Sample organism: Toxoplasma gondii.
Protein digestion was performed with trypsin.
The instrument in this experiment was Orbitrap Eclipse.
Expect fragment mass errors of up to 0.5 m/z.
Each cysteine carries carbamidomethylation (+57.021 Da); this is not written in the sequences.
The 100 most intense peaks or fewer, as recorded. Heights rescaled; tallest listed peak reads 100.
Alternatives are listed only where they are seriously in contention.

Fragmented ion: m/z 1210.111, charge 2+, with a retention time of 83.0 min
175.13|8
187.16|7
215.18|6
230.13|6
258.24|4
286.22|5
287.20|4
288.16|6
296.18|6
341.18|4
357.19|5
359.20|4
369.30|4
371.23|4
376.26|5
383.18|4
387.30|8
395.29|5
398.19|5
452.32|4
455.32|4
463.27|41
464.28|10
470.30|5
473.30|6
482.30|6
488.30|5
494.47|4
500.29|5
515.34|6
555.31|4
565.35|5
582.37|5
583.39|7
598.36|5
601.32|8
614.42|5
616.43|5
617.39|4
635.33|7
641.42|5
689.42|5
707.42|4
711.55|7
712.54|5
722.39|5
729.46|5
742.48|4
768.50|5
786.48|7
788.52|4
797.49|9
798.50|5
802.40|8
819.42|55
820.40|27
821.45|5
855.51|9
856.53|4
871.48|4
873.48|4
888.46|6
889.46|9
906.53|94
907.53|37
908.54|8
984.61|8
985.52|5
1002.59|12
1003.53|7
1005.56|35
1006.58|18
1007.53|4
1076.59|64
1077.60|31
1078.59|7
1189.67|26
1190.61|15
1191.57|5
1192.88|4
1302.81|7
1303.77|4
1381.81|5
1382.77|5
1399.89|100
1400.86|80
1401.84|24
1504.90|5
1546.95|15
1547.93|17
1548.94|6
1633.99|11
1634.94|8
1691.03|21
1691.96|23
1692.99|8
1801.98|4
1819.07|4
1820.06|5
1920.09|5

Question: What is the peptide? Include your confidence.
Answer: LTVGETQGSFPLLAVSPSGDSGGSR
Conf.: 99%

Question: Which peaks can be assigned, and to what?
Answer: 1399.89 [y15], 906.53 [y10], 1400.86 [y15 isotope], 1076.59 [y12], 819.42 [y9], 463.27 [y5], 907.53 [y10 isotope], 1005.56 [y11], 1077.60 [y12 isotope], 820.40 [y9 isotope], 1189.67 [y13], 1691.96 [y18 isotope], 1691.03 [y18], 1006.58 [y11 isotope], 1547.93 [y16 isotope], 1546.95 [y16], 1190.61 [y13 isotope], 1002.59 [b10-H2O], 1633.99 [y17], 464.28 [y5 isotope], 855.51 [b9-H2O], 889.46 [y10-NH3], 175.13 [y1], 1634.94 [y17 isotope], 601.32 [b6], 802.40 [y9-NH3], 711.55 [b7-H2O], 583.39 [b6-H2O], 635.33 [y7], 1302.81 [y14], 786.48 [b8], 187.16 [a2], 296.18 [b3-H2O], 482.30 [b5-H2O], 215.18 [b2], 888.46 [y10-H2O], 1820.06 [y19 isotope], 729.46 [b7], 500.29 [b5], 1920.09 [y20], 722.39 [y8], 286.22 [a3], 376.26 [y4], 1381.81 [y15-H2O], 768.50 [b8-H2O], 371.23 [b4], 873.48 [b9], 1801.98 [y19-NH3], 359.20 [y4-NH3], 1303.77 [y14 isotope], 1819.07 [y19]

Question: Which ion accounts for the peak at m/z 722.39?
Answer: m/z 722.39 is y8: the last 8 residues (SGDSGGSR), charge 1+.

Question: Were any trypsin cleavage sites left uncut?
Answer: Missed sites: 0.

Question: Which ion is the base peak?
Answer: The signal at m/z 1399.89 is annotated y15: the last 15 residues (PLLAVSPSGDSGGSR), charge 1+.